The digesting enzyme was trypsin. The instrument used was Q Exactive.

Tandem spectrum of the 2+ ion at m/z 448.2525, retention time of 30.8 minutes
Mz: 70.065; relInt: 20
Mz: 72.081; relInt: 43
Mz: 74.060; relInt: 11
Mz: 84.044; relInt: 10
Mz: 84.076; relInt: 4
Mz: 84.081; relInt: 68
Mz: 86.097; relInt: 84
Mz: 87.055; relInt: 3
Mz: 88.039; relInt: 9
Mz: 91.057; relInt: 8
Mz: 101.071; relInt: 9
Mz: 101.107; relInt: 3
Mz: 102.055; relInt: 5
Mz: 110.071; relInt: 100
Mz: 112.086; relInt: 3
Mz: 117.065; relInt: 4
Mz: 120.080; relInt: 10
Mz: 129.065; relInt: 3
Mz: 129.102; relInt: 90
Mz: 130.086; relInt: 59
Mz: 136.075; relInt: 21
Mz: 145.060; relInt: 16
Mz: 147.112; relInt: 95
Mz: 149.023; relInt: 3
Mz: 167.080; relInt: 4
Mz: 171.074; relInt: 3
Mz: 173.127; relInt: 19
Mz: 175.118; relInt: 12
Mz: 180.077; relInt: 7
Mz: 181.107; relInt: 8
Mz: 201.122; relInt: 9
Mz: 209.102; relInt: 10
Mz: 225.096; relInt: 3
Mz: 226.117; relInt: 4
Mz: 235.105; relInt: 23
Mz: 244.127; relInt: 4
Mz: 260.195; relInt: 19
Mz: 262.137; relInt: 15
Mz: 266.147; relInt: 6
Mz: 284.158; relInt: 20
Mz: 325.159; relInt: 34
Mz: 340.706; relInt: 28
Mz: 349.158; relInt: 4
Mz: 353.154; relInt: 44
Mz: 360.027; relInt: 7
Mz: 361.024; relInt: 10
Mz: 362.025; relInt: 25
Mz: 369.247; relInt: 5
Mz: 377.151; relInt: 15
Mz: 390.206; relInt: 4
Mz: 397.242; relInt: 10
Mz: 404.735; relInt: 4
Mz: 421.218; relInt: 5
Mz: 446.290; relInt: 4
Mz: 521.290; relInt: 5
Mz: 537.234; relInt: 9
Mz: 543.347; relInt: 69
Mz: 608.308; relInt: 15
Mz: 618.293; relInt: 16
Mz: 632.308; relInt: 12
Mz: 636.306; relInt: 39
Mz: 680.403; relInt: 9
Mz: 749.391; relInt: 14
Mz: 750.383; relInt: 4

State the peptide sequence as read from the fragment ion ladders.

For precursor m/z 448.2525 and charge 2+: neutral mass 894.490 Da.

We read the y series from the C-terminus, starting from water plus a proton (19.018):
y1 147.112: +128.094 = K
y2 260.195: +113.083 = L/I
y? 446.290: +186.095 = possibly W, or S + V
y? 543.347: +97.057 = P
y? 680.403: +137.056 = H
The whole peptide (MH+) lies 215.09 above the last y ion, matching possibly N + T, or Q + S

b ladder from the N-terminus, baseline proton = 1.007:
b2 145.060: +144.053 = possibly G + S
b4 353.154: +208.094 = possibly A + H
b6 537.234: +184.080 = possibly P + S
b7 636.306: +99.072 = V
b8 749.391: +113.085 = L/I
What remains between the final b ion and the whole peptide (MH+, less water)? 128.10 = K

Given the precursor mass, the b ion at 145.060 and the y ion at 680.403 break bonds that are 71.04 apart: A
Given the precursor mass, the b ion at 537.234 and the y ion at 446.290 break bonds that are 87.02 apart: S

Together the steps give <144.053>AHPSVLK, with each open stretch written as its mass. Mass does not tell L from I, so L stands for either.

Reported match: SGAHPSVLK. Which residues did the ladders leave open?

144.053 = SG (calculated 144.053)
Its calculated mass is 894.492 Da, and the precursor gives 894.490.

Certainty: secure
Ions assigned:
imm P	70.065
imm V	72.081
imm K-NH3	84.081
imm L/I	86.097
GA-CO internal	101.071
imm K	101.107
imm H	110.071
a2	117.065
GA internal	129.065
y1-H2O	129.102
y1-NH3	130.086
b2	145.060
y1	147.112
AH-CO internal	181.107
AH internal	209.102
y2	260.195
PSV-H2O internal	266.147
PSV internal	284.158
a4	325.159
y6^2+	340.706
b4	353.154
PSVL internal	397.242
y8^2+	404.735
HPSV internal	421.218
y4	446.290
b6	537.234
y5	543.347
a7	608.308
b7-H2O	618.293
b7	636.306
y6	680.403
b8	749.391